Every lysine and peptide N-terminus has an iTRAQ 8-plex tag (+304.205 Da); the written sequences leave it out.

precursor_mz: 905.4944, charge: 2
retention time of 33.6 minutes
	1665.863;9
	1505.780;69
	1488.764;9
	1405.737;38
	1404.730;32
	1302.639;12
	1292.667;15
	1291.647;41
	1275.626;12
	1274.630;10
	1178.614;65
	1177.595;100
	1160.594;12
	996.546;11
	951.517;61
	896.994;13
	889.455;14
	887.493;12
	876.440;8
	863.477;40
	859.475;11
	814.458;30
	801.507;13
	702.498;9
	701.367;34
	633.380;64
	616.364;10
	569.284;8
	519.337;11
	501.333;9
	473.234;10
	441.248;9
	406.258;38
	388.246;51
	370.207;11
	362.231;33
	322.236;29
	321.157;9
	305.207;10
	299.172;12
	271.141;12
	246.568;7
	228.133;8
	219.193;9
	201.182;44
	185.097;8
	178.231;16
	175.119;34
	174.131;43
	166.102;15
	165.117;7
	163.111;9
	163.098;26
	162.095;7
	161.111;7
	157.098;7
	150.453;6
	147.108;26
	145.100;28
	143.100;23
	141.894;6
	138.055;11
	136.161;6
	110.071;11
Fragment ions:
175.119  y1+ +R
701.367  y7+
814.458  y8+ +L
951.517  y9+ +H
1177.595  y11+ +PE
1291.647  y12+ +N
1404.730  y13+ +L
406.258  b1+ +T
519.337  b2+ +L
633.380  b3+ +N
859.475  b5+ +PE
996.546  b6+ +H
1160.594  y11-NH3+
1274.630  y12-NH3+
501.333  b2-H2O+
616.364  b3-NH3+
896.994  p-NH3++
299.172  internal-LGQ
110.071  imm. H
1275.626  y12-NH3+ M+1
1405.737  y13+ M+1
Peptide: TLNPEHLGQGGVQR
Posterior probability: 99%
Calculated mass: 1808.9800 Da
Precursor mass error: -3.2 ppm
Explained intensity: 43%
Bonds covered: 7 of 13
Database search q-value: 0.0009
From protein: Complement C3 (C3, Q2UVX4)
Order not fixed by the main ion series: P4-E5, G8-Q13

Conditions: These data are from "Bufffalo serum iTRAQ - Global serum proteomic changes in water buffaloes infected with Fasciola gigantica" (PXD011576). Source species: Bos taurus. Conditions of this sample: material: serum; extract: abundant protein depletion (ProteoMiner), tryptic peptides. Proteins were proteolysed with trypsin. Instrument used: LTQ Orbitrap. Fragmentation used: HCD.